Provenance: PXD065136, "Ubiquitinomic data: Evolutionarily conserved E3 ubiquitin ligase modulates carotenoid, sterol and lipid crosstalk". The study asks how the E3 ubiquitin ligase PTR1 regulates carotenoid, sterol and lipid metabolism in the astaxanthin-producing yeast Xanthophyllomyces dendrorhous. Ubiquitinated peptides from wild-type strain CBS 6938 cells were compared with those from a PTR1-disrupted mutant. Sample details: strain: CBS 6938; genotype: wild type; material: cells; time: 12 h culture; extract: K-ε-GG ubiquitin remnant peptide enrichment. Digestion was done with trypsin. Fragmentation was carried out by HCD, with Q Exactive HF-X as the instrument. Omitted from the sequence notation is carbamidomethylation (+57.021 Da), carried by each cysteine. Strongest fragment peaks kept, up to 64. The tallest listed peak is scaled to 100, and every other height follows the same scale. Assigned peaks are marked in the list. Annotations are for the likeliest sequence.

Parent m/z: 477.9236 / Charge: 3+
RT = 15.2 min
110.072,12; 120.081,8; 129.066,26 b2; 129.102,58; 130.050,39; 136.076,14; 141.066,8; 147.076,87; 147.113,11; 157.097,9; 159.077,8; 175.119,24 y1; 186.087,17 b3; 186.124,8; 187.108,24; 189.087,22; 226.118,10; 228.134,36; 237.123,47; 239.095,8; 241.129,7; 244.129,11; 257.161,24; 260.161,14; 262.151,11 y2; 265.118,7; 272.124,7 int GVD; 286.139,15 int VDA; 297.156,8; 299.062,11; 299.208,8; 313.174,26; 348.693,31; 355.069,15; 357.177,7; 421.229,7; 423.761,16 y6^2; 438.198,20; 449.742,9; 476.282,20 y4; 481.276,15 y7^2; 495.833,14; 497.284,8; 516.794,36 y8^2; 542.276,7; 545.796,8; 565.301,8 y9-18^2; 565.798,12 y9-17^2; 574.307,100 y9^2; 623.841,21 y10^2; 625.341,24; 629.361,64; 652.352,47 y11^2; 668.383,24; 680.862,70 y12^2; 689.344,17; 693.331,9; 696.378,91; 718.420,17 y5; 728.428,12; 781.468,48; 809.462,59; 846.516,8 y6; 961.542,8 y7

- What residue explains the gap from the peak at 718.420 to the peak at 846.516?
  The difference is 128.096, which corresponds to lysine (K), residue mass 128.095.

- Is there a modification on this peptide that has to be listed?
  Yes, it has a diglycine remnant of ubiquitin on K9.

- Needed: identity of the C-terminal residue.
  Arginine, written R.

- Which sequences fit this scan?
  1. AGGVDADKK(gg)TLSR, probability 0.95

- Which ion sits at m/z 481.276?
  The peak at m/z 481.276 is assigned to y7^2, which represents the last 7 residues (DKKTLSR), charge 2+.

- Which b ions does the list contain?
  b2 and b3.

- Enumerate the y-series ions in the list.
  y1, y2, y4, y5, y6, y7, y8, y9, y10, y11 and y12.

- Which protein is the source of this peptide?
  Histone H2A (A0A0F7SGU4), residues 54 to 66.